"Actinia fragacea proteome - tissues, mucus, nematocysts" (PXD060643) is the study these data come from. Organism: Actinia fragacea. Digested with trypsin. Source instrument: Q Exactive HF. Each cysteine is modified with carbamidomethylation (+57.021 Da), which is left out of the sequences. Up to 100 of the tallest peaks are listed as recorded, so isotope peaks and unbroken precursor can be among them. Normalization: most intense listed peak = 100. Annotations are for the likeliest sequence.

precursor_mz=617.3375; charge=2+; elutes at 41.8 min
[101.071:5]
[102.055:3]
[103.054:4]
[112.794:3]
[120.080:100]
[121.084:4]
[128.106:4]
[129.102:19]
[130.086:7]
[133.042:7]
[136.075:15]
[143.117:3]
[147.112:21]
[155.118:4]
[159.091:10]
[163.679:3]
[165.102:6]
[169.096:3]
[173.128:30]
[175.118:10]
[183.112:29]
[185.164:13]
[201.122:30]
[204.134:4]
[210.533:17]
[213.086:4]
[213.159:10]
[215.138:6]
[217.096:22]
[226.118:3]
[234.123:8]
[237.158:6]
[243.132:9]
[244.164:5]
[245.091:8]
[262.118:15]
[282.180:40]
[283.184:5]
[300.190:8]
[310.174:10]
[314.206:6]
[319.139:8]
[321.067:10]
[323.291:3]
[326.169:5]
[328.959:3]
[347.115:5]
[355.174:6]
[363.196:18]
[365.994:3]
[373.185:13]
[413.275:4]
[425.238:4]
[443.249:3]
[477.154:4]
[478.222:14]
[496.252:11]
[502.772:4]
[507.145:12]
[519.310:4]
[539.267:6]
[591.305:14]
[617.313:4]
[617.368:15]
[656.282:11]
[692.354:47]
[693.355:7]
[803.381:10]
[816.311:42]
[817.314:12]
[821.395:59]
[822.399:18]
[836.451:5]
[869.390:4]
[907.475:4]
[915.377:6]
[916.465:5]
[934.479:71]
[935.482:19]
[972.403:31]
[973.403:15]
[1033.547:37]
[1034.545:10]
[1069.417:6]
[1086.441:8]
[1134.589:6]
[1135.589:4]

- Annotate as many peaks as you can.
  175.118,y1 +R
363.196,y3 +TS
478.222,y4 +D
591.305,y5 +I
692.354,y6 +T
821.395,y7 +E
934.479,y8 +L
1033.547,y9 +V
1134.589,y10 +T
201.122,b2 +VT
300.190,b3 +V
413.275,b4 +L
803.381,y7-H2O
916.465,y8-H2O
183.112,b2-H2O
282.180,b3-H2O
173.128,a2
185.164,int. VL-CO
213.159,int. VL
215.138,int. TI
243.132,int. LE
314.206,int. TVL
443.249,int. TVLE
102.055,imm. E
283.184,b3-H2O+i
693.355,y6+i
822.399,y7+i
935.482,y8+i
1034.545,y9+i
1135.589,y10+i

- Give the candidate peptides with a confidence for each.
  VTVLETIDTSR
Certainty: 99%
Not ruled out: none close